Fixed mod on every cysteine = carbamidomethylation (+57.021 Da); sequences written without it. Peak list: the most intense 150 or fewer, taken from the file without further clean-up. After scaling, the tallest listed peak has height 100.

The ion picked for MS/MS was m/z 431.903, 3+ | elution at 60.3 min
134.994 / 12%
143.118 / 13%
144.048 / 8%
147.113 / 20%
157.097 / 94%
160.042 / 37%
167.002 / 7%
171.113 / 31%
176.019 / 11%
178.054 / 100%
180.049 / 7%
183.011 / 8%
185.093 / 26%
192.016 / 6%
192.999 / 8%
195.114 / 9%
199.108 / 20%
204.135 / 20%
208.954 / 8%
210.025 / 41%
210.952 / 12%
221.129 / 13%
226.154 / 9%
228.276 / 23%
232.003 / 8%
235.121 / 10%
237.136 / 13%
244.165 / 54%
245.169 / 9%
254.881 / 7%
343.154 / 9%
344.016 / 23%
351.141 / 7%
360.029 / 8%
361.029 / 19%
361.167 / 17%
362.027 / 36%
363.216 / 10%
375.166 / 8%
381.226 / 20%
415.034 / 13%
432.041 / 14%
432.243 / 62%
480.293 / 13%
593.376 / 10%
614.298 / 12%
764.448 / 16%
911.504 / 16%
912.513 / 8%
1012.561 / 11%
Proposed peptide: SPPTFGNLVHPK (99%)
PTMs: none
Formula: C60H92N16O16
Calculated mass: 1292.6877 Da
Explained intensity: 33%
Measured neutral mass: 1292.687 Da
Order taken from the database: S1-P2, G6-N7
Peak assignments:
147.113 y_1
157.097 a_2
185.093 b_2
226.154 y_2-H2O
244.165 y_2
245.169 y_2 M+1
363.216 y_3-H2O
381.226 y_3
480.293 y_4
593.376 y_5
614.298 int. PPTFGN
764.448 y_7
911.504 y_8
912.513 y_8 M+1
1012.561 y_9

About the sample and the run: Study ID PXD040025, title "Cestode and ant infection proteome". The sample analysed here came from Temnothorax nylanderi. Digestion of the proteins employed trypsin. Acquired on Q Exactive HF with HCD.